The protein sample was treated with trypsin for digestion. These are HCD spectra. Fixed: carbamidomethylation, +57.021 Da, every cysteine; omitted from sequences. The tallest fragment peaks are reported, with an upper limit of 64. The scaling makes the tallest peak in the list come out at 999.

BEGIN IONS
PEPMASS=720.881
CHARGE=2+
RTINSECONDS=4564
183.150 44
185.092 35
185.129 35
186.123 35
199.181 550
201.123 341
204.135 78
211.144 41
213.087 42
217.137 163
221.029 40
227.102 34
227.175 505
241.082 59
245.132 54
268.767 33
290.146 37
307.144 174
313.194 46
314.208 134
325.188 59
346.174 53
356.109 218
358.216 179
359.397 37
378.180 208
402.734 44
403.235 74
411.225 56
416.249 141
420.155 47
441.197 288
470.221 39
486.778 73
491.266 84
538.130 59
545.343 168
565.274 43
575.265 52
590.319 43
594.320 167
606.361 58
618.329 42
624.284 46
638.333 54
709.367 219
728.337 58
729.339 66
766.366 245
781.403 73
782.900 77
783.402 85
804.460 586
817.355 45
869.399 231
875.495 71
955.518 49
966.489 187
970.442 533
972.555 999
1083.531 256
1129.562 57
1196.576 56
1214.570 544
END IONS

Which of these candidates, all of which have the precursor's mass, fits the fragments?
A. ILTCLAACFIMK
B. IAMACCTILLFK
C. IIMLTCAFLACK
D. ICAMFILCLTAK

IIMLTCAFLACK, candidate C.

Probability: 0.99
Ion assignments:
199.181 a2
1214.570 y10
970.442 y8
227.175 b2
1083.531 y9
869.399 y7
709.367 y6
378.180 y3
358.216 b3
307.144 y2
491.266 y4
403.235 AFLA internal
638.333 y5